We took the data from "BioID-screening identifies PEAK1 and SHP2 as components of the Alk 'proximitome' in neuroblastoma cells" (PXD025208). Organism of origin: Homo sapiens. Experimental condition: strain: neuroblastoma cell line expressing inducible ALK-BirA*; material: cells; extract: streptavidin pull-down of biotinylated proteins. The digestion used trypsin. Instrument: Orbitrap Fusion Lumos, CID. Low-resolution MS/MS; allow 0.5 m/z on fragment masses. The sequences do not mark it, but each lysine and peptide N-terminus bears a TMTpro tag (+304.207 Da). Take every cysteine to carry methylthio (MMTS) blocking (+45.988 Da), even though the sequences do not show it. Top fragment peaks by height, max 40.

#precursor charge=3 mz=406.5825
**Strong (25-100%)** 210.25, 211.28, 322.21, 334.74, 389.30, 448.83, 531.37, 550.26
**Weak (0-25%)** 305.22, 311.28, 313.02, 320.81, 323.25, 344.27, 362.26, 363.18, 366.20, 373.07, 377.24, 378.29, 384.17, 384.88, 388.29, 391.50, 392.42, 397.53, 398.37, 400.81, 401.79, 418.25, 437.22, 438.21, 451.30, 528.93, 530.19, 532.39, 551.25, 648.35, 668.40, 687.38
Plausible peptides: {"LLHIDFR": "high, 99%"}
Modifications: only the fixed ones; Calculated monoisotopic mass: 1216.7253 Da; Precursor error: +0.3 ppm; Explained intensity: 65%; Bond coverage: 5 of 6; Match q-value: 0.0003; Taxon: Homo sapiens
Peaks accounted for:
ion	m/z
y2-NH3	305.22
y2	322.21
b3++	334.74
y5++	344.27
b4++	391.50
b1	418.25
y3	437.22
y3 M+1	438.21
b5++	448.83
b2	531.37
b2 M+1	532.39
y4	550.26
y4 M+1	551.25
b3	668.40
y5	687.38